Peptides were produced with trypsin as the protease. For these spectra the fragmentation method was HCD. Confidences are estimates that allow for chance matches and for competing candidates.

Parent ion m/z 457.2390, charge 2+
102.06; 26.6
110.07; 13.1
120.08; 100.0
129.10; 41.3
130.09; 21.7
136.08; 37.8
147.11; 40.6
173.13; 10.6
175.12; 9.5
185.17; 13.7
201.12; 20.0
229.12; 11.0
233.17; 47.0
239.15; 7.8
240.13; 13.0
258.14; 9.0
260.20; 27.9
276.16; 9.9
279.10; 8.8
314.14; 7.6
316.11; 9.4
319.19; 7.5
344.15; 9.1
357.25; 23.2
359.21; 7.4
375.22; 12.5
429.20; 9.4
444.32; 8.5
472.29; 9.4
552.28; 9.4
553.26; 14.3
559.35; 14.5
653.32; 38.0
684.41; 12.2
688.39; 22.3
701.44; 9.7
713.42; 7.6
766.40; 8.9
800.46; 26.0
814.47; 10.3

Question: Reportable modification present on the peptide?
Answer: No modifications to list.

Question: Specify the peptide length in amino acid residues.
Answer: A total of 7 residues.

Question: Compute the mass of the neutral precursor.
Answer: It is 912.463 Da, since (m/z − 1.00728) × 2 gives that value.

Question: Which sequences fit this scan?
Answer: FIYDVEK (prob. 0.99)

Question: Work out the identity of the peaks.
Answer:
| m/z | ion |
|---|---|
| 102.06 | imm. E |
| 120.08 | imm. F |
| 129.10 | y1-H2O |
| 130.09 | y1-NH3 |
| 136.08 | imm. Y |
| 147.11 | y1 |
| 201.12 | internal-VE-CO |
| 229.12 | internal-VE |
| 233.17 | a2 |
| 258.14 | y2-H2O |
| 276.16 | y2 |
| 279.10 | internal-YD |
| 375.22 | y3 |
| 653.32 | y5 |
| 766.40 | y6 |

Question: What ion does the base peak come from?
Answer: The signal at m/z 120.08 is annotated imm. F: the immonium ion of phenylalanine.

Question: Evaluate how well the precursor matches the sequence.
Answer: Error +4.6 ppm vs. calculated m/z 457.2369.